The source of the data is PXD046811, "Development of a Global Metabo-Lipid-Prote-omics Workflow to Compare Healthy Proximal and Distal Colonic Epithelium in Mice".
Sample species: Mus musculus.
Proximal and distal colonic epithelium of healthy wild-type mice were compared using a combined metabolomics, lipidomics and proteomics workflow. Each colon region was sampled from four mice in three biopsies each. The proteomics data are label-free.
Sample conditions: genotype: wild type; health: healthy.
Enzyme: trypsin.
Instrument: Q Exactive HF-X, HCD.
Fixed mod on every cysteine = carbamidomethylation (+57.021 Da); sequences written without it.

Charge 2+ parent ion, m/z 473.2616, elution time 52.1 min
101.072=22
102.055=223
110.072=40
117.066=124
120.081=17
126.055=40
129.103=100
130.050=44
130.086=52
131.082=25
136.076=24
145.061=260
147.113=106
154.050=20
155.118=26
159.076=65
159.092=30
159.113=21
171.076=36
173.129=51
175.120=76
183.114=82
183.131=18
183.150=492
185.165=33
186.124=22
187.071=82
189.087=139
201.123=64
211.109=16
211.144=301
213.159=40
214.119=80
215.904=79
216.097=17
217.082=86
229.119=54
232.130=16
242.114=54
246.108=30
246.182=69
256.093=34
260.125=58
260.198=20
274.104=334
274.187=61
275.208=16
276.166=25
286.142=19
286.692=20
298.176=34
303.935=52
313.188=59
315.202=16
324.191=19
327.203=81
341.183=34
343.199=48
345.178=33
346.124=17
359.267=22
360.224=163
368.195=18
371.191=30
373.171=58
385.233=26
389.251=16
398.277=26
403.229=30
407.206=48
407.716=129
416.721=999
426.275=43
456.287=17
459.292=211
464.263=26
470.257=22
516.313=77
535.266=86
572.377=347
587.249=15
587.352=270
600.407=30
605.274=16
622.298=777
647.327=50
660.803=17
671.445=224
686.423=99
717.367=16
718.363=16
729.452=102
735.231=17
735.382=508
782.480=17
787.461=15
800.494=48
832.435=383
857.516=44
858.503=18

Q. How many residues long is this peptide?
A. Residues: 8.

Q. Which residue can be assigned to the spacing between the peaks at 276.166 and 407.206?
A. The separation is 131.040, consistent with methionine (M) at residue mass 131.040.

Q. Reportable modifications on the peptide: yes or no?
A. No.

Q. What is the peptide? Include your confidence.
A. IPLSQMTR, very high

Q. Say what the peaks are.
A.
y(1)	175.120
y(2)	276.166
y(3)	407.206
y(4)	535.266
y(5)	622.298
y(6)	735.382
y(6)++	368.195
y(7)	832.435
y(7)++	416.721
b(2)	211.144
y(5)-NH3	605.274
y(6)-H2O	717.367
y(6)-NH3	718.363
y(7)-H2O++	407.716
a(2)	183.150
int. LS-CO	173.129
int. LS-H2O	183.114
int. LS	201.123
int. SQ	216.097
int. PLS	298.176
Imm-Q	101.072
Probable co-eluting peptide: SGEVLVNVK (2+, m/z 472.77): b(2) 145.061, y(1) 147.113, y(2) 246.182, b(3) 274.104, y(3) 360.224, b(4) 373.171, y(4) 459.292, y(5) 572.377, y(6) 671.445